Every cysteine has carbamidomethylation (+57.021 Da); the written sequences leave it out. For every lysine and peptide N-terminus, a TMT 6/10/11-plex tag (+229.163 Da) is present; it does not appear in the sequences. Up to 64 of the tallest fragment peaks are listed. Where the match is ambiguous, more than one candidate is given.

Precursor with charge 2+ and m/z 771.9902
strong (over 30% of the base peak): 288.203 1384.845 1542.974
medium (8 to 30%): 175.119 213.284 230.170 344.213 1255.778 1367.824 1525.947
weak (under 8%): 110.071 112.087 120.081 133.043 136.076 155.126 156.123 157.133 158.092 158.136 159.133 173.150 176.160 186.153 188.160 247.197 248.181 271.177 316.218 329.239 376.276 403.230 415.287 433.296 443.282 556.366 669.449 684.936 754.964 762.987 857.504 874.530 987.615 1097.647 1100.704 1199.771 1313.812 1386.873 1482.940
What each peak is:
1542.974 precursor
288.203 y2
1255.778 b7
230.170 whole tag
175.119 y1
344.213 b1
556.366 b3
443.282 b2
669.449 b4
415.287 a2
1100.704 y7
1199.771 y8
316.218 a1
987.615 y6
158.092 y1-NH3
857.504 y5-NH3
271.177 y2-NH3
403.230 y3
762.987 precursor-H2O 2+
874.530 y5
684.936 b8 2+
112.087 imm(R-NH3)
Candidate: NVLINKDIR
Reliability: 0.99
Other possibilities: none
Modified residues: only the fixed ones | Mass error: -0.0 ppm | Bond coverage: 7 of 8 | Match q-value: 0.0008

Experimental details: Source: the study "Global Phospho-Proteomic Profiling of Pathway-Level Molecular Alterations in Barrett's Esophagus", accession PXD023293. The sample was taken from Homo sapiens. Sample conditions: material: esophageal biopsy; multiplexed: Barrett's esophagus, paired adjacent normal and non-Barrett's control biopsies. Digestion protease: trypsin. Instrument | Q Exactive HF-X. Fragment peaks have been charge-reduced to 1+ wherever their charge could be determined.